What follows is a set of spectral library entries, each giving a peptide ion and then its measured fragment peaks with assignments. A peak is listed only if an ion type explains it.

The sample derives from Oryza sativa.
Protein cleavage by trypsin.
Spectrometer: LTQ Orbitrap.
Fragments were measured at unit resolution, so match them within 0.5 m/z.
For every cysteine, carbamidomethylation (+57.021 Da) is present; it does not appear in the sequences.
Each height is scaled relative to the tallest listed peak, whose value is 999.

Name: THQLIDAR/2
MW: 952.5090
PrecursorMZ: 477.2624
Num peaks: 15
175.1 38 y1
239.1 430 b2
246.2 999 y2
361.3 104 y3
367.3 207 b3
426.9 72 y7^2
468.2 134 p-H2O^2
575.4 39 b5-H2O
587.4 225 y5
593.3 80 b5
698.5 82 y6-NH3
708.3 813 b6
709.4 118 b6+i
715.4 704 y6
716.5 101 y6+i
Estimated confidence: very strong

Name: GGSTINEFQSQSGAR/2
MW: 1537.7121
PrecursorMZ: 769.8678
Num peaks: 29
303.2 114 y3 or b4
390.2 299 y4
398.1 121 b5-H2O
416.2 72 b5
518.3 164 y5
605.4 750 y6
606.4 57 y6+i
641.1 82 b7-H2O
642.2 163 b7-NH3
659.1 120 b7
669.3 88 y12^2
704.1 64 y13-H2O^2
715.4 56 y7-H2O
733.4 518 y7
760.7 64 p-H2O^2
788.2 56 b8-H2O
789.2 90 b8-NH3
806.2 84 b8
880.5 755 y8
916.3 158 b9-H2O
934.3 234 b9
1009.4 353 y9
1105.5 66 y10-H2O
1123.4 999 y10
1124.6 67 y10+i
1131.4 101 b11-H2O
1149.4 132 b11
1236.5 210 y11 or b12
1346.4 70 b14-H2O
Estimated confidence: very strong